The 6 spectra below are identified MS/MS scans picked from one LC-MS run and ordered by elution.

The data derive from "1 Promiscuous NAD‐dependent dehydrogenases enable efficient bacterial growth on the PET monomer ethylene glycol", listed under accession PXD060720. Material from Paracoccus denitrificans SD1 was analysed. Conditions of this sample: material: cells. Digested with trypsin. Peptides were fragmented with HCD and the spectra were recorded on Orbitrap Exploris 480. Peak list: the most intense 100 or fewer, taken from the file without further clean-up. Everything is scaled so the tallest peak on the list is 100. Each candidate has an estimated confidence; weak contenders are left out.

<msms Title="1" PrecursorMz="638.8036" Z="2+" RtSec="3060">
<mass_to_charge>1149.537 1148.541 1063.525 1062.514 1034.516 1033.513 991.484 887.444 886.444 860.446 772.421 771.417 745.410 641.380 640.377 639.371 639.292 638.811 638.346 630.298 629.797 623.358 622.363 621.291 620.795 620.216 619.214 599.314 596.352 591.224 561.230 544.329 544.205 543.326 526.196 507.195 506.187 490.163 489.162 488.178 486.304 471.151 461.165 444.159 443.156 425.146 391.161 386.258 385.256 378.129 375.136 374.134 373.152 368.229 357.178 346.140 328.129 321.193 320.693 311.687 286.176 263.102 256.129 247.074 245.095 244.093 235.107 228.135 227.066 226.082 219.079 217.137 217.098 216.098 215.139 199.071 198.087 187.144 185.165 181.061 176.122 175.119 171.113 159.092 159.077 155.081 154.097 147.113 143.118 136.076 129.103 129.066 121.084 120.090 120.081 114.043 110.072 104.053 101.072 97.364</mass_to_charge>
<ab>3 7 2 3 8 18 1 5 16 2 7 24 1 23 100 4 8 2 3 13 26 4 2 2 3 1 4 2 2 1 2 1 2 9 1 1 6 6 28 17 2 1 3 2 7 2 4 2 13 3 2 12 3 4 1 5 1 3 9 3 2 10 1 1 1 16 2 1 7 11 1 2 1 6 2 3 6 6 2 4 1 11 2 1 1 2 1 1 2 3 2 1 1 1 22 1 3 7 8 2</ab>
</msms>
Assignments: 175.119 [y1], 385.256 [y3], 486.304 [y4], 543.326 [y5], 320.693 [y6²⁺], 771.417 [y7], 886.444 [y8], 1033.513 [y9], 1148.541 [y10], 244.093 [b2], 391.161 [b3], 506.187 [b4], 368.229 [y3-NH3], 622.363 [y6-H2O], 311.687 [y6-H2O²⁺], 226.082 [b2-H2O], 227.066 [b2-NH3], 373.152 [b3-H2O], 374.134 [b3-NH3], 488.178 [b4-H2O], 489.162 [b4-NH3], 619.214 [b5-H2O], 101.072 [a1], 216.098 [a2], 629.797 [precursor-H2O²⁺], 155.081 [PG internal], 159.077 [GT internal], 219.079 [DM-CO internal], 235.107 [DF-CO internal], 247.074 [DM internal], 256.129 [PGT internal], 263.102 [DF internal], 378.129 [DFD internal], 104.053 [M immonium], 120.081 [F immonium], 121.084 [F immonium+i], 176.122 [y1+i], 245.095 [b2+i], 321.193 [y6²⁺+i], 375.136 [b3-NH3+i], 386.258 [y3+i], 490.163 [b4-NH3+i], 507.195 [b4+i], 544.329 [y5+i], 620.216 [b5-H2O+i], 630.298 [precursor-H2O²⁺+i], 772.421 [y7+i], 887.444 [y8+i], 1034.516 [y9+i], 1149.537 [y10+i]
Ranked matches: {"QDFDMPGTPIR": "99%"}

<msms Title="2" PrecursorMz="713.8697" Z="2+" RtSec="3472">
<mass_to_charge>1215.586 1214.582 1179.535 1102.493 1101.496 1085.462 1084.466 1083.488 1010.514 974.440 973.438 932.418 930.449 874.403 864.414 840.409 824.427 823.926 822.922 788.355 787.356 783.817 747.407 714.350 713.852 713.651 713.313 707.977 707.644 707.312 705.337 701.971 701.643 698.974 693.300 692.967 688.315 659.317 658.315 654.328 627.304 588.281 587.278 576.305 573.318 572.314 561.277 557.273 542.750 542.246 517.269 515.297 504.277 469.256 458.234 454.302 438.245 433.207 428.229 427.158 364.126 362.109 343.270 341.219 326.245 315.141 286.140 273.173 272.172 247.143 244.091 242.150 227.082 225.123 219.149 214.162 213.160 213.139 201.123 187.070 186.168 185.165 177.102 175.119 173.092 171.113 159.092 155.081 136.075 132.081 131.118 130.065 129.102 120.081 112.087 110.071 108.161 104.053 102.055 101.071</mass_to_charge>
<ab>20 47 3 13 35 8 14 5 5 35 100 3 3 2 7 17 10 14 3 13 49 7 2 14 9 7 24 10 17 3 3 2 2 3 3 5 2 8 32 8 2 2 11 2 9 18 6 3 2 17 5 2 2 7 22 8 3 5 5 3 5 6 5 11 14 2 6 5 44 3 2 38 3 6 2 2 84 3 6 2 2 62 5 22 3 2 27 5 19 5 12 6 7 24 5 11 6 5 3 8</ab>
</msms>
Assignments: 175.119 [y1], 272.172 [y2], 458.234 [y4], 587.278 [y5], 658.315 [y6], 787.356 [y7], 973.438 [y8], 1101.496 [y9], 1214.582 [y10], 213.160 [b2], 326.245 [b3], 454.302 [b4], 1083.488 [y9-H2O], 1084.466 [y9-NH3], 542.246 [y9-H2O²⁺], 185.165 [a2], 187.070 [EG internal], 242.150 [LQ internal], 341.219 [VLQ internal], 428.229 [LQW internal], 557.273 [LQWE internal], 101.071 [Q immonium], 102.055 [E immonium], 112.087 [R-NH3 immonium], 159.092 [W immonium], 186.168 [a2+i], 214.162 [b2+i], 273.173 [y2+i], 542.750 [y9-H2O²⁺+i], 588.281 [y5+i], 659.317 [y6+i], 788.355 [y7+i], 974.440 [y8+i], 1085.462 [y9-NH3+i], 1102.493 [y9+i], 1215.586 [y10+i]
Ranked matches: {"IVLQWEAEGEPR": "99%"}

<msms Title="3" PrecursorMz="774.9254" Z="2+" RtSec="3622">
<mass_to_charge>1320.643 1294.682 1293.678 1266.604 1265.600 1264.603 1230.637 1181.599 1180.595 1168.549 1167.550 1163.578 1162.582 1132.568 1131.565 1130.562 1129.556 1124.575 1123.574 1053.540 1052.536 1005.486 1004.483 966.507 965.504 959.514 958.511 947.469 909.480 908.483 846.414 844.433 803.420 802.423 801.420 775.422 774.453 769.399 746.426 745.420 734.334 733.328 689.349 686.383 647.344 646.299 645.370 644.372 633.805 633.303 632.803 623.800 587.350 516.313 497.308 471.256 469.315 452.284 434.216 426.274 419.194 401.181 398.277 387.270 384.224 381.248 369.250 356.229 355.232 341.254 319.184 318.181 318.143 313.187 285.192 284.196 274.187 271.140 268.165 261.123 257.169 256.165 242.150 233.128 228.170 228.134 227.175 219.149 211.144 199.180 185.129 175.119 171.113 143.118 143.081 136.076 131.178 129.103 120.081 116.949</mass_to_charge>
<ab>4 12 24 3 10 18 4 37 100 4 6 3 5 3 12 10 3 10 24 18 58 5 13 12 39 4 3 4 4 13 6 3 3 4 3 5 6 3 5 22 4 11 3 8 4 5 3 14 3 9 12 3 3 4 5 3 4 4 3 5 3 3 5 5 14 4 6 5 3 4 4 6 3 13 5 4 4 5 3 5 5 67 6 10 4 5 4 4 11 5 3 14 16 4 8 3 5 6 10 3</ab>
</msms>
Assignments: 175.119 [y1], 274.187 [y2], 387.270 [y3], 516.313 [y4], 587.350 [y5], 644.372 [y6], 745.420 [y7], 908.483 [y8], 965.504 [y9], 1052.536 [y10], 1123.574 [y11], 1180.595 [y12], 1293.678 [y13], 647.344 [y13²⁺], 143.081 [b2], 256.165 [b3], 369.250 [b4], 426.274 [b5], 497.308 [b6], 1162.582 [b13], 228.170 [a3], 341.254 [a4], 398.277 [a5], 469.315 [a6], 185.129 [AI internal], 199.180 [IL-CO internal], 227.175 [IL internal], 242.150 [LGA internal], 355.232 [AILG internal], 136.076 [Y immonium], 257.169 [b3+i], 645.370 [y6+i], 746.426 [y7+i], 909.480 [y8+i], 966.507 [y9+i], 1053.540 [y10+i], 1124.575 [y11+i], 1163.578 [b13+i], 1181.599 [y12+i], 1294.682 [y13+i]
Ranked matches: {"AAILGASGYTGAELVR": "99%"}
Probable second peptide in the scan: VAIPYGTISPDQMR (2+), giving 171.113 [b2], 284.196 [b3], 381.248 [b4], 434.216 [y3], 646.299 [y5], 733.328 [y6], 846.414 [y7], 1004.483 [y9], 1167.550 [y10], 1264.603 [y11]

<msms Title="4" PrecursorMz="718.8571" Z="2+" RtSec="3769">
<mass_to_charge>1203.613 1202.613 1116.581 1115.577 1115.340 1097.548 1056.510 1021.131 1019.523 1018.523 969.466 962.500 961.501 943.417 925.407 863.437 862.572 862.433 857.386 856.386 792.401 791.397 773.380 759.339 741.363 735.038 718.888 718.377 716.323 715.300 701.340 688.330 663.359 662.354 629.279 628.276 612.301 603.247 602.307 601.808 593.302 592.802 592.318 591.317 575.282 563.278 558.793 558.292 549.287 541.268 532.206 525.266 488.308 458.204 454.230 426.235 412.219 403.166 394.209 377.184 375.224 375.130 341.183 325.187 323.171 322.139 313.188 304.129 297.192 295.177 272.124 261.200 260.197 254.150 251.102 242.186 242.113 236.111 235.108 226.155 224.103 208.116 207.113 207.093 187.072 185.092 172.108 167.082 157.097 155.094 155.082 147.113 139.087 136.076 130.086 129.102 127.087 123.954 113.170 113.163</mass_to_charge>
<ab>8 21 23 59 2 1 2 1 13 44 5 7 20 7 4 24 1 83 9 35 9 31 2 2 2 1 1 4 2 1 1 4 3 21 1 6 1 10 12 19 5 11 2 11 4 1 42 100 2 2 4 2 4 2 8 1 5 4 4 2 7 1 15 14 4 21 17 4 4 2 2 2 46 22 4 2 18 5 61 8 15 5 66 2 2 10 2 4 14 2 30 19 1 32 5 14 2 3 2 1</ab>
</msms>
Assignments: 147.113 [y1], 260.197 [y2], 375.224 [y3], 488.308 [y4], 591.317 [y5], 662.354 [y6], 791.397 [y7], 862.433 [y8], 961.501 [y9], 1018.523 [y10], 1115.577 [y11], 558.292 [y11²⁺], 1202.613 [y12], 601.808 [y12²⁺], 235.108 [b2], 322.139 [b3], 575.282 [b6], 129.102 [y1-H2O], 130.086 [y1-NH3], 242.186 [y2-H2O], 773.380 [y7-H2O], 549.287 [y11-H2O²⁺], 592.802 [y12-H2O²⁺], 304.129 [b3-H2O], 458.204 [b5-H2O], 207.113 [a2], 127.087 [PG-CO internal], 155.082 [PG internal], 157.097 [GV internal], 167.082 [SP-H2O internal], 185.092 [SP internal], 224.103 [SPG-H2O internal], 242.113 [SPG internal], 251.102 [YS internal], 254.150 [PGV internal], 272.124 [AEA internal], 325.187 [PGVA internal], 341.183 [SPGV internal], 375.130 [AEAC internal], 403.166 [ACLD internal], 454.230 [PGVAE internal], 525.266 [PGVAEA internal], 136.076 [Y immonium], 208.116 [a2+i], 236.111 [b2+i], 261.200 [y2+i], 558.793 [y11²⁺+i], 592.318 [y5+i], 593.302 [y12-H2O²⁺+i], 602.307 [y12²⁺+i], 663.359 [y6+i], 792.401 [y7+i], 863.437 [y8+i], 962.500 [y9+i], 1019.523 [y10+i], 1116.581 [y11+i], 1203.613 [y12+i]
Ranked matches: {"AYSPGVAEACLDIK": "90%"}

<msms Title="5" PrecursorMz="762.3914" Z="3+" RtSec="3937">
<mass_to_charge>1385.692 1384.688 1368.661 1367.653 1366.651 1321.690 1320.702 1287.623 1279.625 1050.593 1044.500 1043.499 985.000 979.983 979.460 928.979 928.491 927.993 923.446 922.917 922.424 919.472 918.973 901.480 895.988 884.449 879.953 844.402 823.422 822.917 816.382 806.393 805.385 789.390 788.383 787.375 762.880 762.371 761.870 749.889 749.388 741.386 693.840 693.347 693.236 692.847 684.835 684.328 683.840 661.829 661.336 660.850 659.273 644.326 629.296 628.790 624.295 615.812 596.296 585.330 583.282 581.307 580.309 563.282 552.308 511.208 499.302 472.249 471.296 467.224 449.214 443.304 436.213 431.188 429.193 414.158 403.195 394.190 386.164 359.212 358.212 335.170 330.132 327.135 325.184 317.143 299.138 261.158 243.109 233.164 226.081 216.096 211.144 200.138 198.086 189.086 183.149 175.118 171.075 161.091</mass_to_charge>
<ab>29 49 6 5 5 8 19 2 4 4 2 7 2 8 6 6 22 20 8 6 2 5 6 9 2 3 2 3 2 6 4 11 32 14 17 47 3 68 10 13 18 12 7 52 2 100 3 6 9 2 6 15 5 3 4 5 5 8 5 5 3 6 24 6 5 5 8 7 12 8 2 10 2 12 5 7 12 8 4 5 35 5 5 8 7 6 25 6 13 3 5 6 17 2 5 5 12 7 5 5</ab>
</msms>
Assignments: 805.385 [y6], 403.195 [y6²⁺], 615.812 [y10²⁺], 1287.623 [y11], 644.326 [y11²⁺], 1384.688 [y12], 692.847 [y12²⁺], 749.388 [y13²⁺], 822.917 [y14²⁺], 927.993 [y16²⁺], 985.000 [y17²⁺], 189.086 [b2], 317.143 [b3], 431.188 [b4], 901.480 [b8], 741.386 [y6-CH4SO], 787.375 [y6-H2O], 394.190 [y6-H2O²⁺], 1366.651 [y12-H2O], 1367.653 [y12-NH3], 660.850 [y12-CH4SO²⁺], 683.840 [y12-H2O²⁺], 684.328 [y12-NH3²⁺], 895.988 [y16-CH4SO²⁺], 918.973 [y16-H2O²⁺], 171.075 [b2-H2O], 299.138 [b3-H2O], 414.158 [b4-NH3], 511.208 [b5-NH3], 624.295 [b6-NH3], 884.449 [b8-NH3], 161.091 [a2], 183.149 [PI-CO internal], 198.086 [SQ-H2O internal], 211.144 [PI internal], 216.096 [SQ internal], 233.164 [IF-CO internal], 243.109 [QN internal], 261.158 [IF internal], 325.184 [NPI internal], 358.212 [PIF internal], 467.224 [PGPTN internal], 471.296 [PIFI internal], 472.249 [NPIF internal], 580.309 [PGPTNI internal], 659.273 [PEEM(+15.99)R internal], 359.212 [PIF internal+i], 581.307 [PGPTNI internal+i], 684.835 [y12-NH3²⁺+i], 693.347 [y12²⁺+i], 749.889 [y13²⁺+i], 788.383 [y6-H2O+i], 789.390 [y6-H2O+2i], 806.393 [y6+i], 823.422 [y14²⁺+i], 919.472 [y16-H2O²⁺+i], 928.491 [y16²⁺+i], 1368.661 [y12-NH3+i], 1385.692 [y12+i]
Ranked matches: {"TSQNPIFIPGPTNIPEEM(+15.99)RK": "99%"}

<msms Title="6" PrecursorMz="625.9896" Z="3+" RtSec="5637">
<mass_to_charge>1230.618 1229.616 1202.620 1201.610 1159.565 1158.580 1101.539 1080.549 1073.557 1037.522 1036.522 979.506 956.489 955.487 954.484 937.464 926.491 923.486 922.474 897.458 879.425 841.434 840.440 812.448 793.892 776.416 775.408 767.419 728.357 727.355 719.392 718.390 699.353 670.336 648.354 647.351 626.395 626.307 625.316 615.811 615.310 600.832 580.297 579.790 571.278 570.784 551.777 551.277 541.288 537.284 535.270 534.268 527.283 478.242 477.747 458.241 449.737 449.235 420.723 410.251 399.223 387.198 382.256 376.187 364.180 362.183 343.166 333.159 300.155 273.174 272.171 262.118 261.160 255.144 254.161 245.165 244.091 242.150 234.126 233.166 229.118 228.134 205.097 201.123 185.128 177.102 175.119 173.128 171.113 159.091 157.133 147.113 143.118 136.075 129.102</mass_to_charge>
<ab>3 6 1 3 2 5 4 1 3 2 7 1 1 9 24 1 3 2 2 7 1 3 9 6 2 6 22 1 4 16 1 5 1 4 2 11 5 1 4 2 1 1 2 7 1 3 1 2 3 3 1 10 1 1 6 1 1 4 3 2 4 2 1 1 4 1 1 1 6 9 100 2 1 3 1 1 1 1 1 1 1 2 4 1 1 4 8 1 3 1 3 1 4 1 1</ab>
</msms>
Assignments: 175.119 [y1], 272.171 [y2], 387.198 [y3], 534.268 [y4], 647.351 [y5], 718.390 [y6], 775.408 [y7], 922.474 [y8], 979.506 [y9], 1036.522 [y10], 254.161 [b2], 410.251 [b4], 541.288 [b5], 670.336 [b6], 727.355 [b7], 364.180 [b7²⁺], 840.440 [b8], 420.723 [b8²⁺], 897.458 [b9], 449.235 [b9²⁺], 954.484 [b10], 477.747 [b10²⁺], 1101.539 [b11], 551.277 [b11²⁺], 1158.580 [b12], 579.790 [b12²⁺], 1229.616 [b13], 615.310 [b13²⁺], 255.144 [y2-NH3], 937.464 [b10-NH3], 570.784 [b12-H2O²⁺], 571.278 [b12-NH3²⁺], 793.892 [b16-H2O²⁺], 382.256 [a4], 812.448 [a8], 926.491 [a10], 1073.557 [a11], 1201.610 [a13], 143.118 [GL-CO internal], 157.133 [AL-CO internal], 171.113 [GL internal], 177.102 [GF-CO internal], 185.128 [AL internal], 205.097 [GF internal], 228.134 [GLG internal], 233.166 [LF-CO internal], 242.150 [GAL internal], 261.160 [LF internal], 262.118 [GGF internal], 300.155 [EGL internal], 333.159 [GFGA internal], 376.187 [LFD internal], 273.174 [y2+i], 449.737 [b9²⁺+i], 535.270 [y4+i], 551.777 [b11²⁺+i], 580.297 [b12²⁺+i], 648.354 [y5+i], 719.392 [y6+i], 728.357 [b7+i], 776.416 [y7+i], 923.486 [y8+i], 955.487 [b10+i], 956.489 [b10+2i], 1037.522 [y10+i], 1202.620 [a13+i], 1230.618 [b13+i]
Ranked matches: {"RPGVMEGLGGFGALFDPR": "99%"}